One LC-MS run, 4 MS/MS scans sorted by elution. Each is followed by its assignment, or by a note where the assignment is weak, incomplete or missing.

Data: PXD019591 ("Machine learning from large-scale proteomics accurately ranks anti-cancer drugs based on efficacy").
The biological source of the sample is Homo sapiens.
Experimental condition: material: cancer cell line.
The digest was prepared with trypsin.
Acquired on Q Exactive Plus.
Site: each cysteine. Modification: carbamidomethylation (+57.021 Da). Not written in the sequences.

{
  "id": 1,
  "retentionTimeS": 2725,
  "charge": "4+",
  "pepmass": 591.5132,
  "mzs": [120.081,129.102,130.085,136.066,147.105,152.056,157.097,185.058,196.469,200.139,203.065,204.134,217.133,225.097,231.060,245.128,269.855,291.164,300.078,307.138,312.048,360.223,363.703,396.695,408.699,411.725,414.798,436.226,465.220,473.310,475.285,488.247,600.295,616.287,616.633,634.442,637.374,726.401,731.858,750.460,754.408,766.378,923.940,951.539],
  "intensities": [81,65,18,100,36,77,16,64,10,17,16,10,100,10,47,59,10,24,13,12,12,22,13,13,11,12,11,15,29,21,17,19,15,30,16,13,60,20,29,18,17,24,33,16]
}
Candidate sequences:
- PFSSPSMS[+79.9663]PSHGMNIHNLASGK, probability 60%
- another sequence or form, probability 40%
Assignments:
120.081,imm F
129.102,y1-H2O
130.085,y1-NH3
204.134,y2
217.133,a2
245.128,b2
291.164,y3
363.703,y7²⁺
411.725,y8-NH3²⁺
475.285,y5
488.247,y14³⁺
726.401,y7
731.858,y14²⁺
766.378,y15-H3PO4²⁺
923.940,y18-H3PO4²⁺

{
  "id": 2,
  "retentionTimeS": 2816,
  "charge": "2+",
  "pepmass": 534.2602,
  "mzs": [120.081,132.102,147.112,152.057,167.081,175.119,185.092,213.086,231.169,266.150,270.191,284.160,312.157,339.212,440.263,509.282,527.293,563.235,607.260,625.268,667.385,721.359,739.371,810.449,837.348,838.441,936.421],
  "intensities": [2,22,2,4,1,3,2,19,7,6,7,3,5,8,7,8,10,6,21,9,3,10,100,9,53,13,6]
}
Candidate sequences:
- RLS[+79.9663]TSPDVI, probability 80%
- RLSTS[+79.9663]PDVI, probability 10%
- RLST[+79.9663]SPDVI, probability 5%
Localization is not certain.
Protein: Ubiquitin-conjugating enzyme E2 J1 (UBE2J1, Q9Y385); Location: 264-272; Organism: Homo sapiens
Assignments for the leading candidate:
132.102,y1
167.081,internal SP-H2O
185.092,internal SP
213.086,internal PD
231.169,y2
270.191,b2
312.157,internal PDV
339.212,b3-H3PO4
440.263,b4-H3PO4
527.293,b5-H3PO4
607.260,b5-H2O
625.268,b5
739.371,b7-H3PO4
837.348,b7
838.441,b8-H3PO4
936.421,b8

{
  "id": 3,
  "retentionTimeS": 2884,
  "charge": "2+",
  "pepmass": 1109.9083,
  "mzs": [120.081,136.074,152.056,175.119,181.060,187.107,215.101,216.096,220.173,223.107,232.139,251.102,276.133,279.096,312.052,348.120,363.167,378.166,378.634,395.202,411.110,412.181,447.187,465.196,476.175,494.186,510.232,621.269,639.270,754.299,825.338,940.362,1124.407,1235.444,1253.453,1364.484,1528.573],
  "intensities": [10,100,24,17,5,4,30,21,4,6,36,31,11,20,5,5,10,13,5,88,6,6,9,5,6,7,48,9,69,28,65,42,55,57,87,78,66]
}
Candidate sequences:
- VDYSQFQES[+79.9663]DDADEDYGR, probability 99%
Protein: Nuclear ubiquitous casein and cyclin-dependent kinase substrate 1 (NUCKS1, Q9H1E3); Location: 11-28; Organism: Homo sapiens
Assignments:
120.081,imm F
136.074,imm Y
175.119,y1
187.107,a2
215.101,b2
216.096,internal SQ
223.107,internal YS-CO
232.139,y2
251.102,internal YS
276.133,internal QF
279.096,internal DY
363.167,internal SQF
378.166,b3
395.202,y3
447.187,b4-H2O
465.196,b4
494.186,internal DYSQ
510.232,y4
621.269,y5-H2O
639.270,y5
754.299,y6
825.338,y7
940.362,y8
1124.407,y10-H3PO4
1253.453,y11-H3PO4
1528.573,y13-H3PO4

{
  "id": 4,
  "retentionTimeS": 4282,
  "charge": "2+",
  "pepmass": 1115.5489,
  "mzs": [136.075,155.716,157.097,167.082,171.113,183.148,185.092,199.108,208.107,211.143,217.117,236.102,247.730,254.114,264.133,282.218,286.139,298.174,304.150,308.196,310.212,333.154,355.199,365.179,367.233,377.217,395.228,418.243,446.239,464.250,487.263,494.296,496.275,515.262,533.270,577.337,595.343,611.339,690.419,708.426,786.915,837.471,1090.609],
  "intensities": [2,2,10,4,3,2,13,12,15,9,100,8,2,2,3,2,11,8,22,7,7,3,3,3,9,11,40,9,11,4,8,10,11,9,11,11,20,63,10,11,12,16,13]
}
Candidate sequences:
- TPSPLVLEGTIEQSS[+79.9663]PPLSPT, probability 65%
- TPSPLVLEGTIEQS[+79.9663]SPPLSPT, probability 15%
- TPSPLVLEGT[+79.9663]IEQSSPPLSPT, probability 10%
Localization is not certain.
Protein: Lymphocyte-specific protein 1 (LSP1, P33241); Location: 175-195; Organism: Homo sapiens
Assignments for the leading candidate:
157.097,internal PS-CO
167.082,internal PS-H2O
171.113,a2
183.148,internal PL-CO
185.092,internal PS
199.108,b2
211.143,internal PL
217.117,y2
286.139,b3
298.174,internal SPL
304.150,y3
308.196,internal PPL
310.212,internal PLV
365.179,b4-H2O
395.228,internal PSPL
494.296,internal PSPLV
496.275,b5
577.337,b6-H2O
595.343,b6
611.339,y6
690.419,b7-H2O
708.426,b7
837.471,b8
1090.609,b11-H2O